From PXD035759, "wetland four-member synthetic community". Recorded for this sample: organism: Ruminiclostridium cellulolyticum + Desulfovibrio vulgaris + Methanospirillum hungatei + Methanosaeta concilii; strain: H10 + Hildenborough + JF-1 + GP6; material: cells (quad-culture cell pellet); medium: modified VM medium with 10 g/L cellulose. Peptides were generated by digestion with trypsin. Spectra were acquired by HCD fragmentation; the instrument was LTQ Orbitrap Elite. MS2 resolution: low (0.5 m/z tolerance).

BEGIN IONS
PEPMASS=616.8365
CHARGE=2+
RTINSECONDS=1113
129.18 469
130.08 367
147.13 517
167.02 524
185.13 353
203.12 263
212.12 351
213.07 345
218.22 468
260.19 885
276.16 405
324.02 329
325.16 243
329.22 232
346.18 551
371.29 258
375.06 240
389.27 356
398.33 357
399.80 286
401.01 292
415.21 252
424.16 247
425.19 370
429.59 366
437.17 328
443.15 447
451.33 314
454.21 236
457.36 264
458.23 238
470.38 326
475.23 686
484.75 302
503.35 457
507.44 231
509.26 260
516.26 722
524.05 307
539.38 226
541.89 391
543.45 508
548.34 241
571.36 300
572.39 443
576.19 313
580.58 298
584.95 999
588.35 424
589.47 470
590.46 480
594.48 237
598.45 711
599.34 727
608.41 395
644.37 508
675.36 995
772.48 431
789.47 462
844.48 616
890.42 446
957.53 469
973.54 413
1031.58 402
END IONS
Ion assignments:
y1 147.13
y2 260.19
b2 276.16
b3-H2O 371.29
y3 375.06
b3 389.27
y4 or b4 503.35
y9²⁺ 543.45
b5-H2O or y5-NH3 599.34
y7 844.48
y8 957.53
b8 973.54
Shortlist:
* M(+15.99)KINNLQDLK, 99%
Modifications: oxidation on M1; Elemental formula: C52H93N15O17S; Monoisotopic mass: 1231.6595 Da; Matched intensity: 22%; Backbone bonds with an ion: 6 of 9; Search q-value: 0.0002; Source protein: Respiratory-chain NADH dehydrogenase domain 51 kDa subunit (Ccel_2304, B8I4Y7); Position in protein: 1-10; Observed mass: 1231.658 Da